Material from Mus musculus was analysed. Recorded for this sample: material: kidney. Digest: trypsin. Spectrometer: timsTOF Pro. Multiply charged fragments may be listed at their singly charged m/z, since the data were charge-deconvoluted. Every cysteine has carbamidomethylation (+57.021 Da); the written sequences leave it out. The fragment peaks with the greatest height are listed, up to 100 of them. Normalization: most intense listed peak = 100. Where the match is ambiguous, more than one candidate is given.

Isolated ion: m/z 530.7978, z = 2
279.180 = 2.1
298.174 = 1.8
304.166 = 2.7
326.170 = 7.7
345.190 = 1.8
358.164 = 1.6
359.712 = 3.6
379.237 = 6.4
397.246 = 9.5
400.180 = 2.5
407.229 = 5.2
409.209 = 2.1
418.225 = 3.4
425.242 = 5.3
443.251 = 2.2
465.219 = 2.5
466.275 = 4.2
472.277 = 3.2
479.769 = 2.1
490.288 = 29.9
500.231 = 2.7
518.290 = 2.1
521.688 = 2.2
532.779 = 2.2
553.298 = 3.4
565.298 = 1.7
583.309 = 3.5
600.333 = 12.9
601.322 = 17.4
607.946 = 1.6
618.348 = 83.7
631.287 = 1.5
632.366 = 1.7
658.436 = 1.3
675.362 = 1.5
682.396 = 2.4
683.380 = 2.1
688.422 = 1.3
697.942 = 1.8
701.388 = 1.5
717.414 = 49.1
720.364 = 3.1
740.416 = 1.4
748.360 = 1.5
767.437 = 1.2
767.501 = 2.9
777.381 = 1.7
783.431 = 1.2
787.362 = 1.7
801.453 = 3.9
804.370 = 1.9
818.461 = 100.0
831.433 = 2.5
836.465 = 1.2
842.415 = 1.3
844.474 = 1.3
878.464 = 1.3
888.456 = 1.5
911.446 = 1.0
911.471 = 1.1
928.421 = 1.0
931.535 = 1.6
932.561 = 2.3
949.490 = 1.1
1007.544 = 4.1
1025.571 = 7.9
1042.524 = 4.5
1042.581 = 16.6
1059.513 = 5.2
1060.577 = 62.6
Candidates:
1) ELTVQK[hydroxyisobutyryl]EK: 65%
2) ELTVQKEK[hydroxyisobutyryl]: 25%
Positional isomers that this scan does not fully resolve.
Protein match: Thyroid hormone receptor interactor 11 (Trip11, B2RY51) | Protein positions: 556-563 | Measured neutral mass: 1059.581 Da
Fragment matches, assuming the first:
ion	m/z
y6+	818.46
y4+	618.35
y5+	717.41
y3+	490.29
y4-NH3+	601.32
y4-H2O+	600.33
b3-H2O+	326.17
b4-H2O+	425.24
y7++	466.28
b5-H2O+	553.30
y3-H2O+	472.28
b4+	443.25
y7+	931.54
b6-H2O+	767.44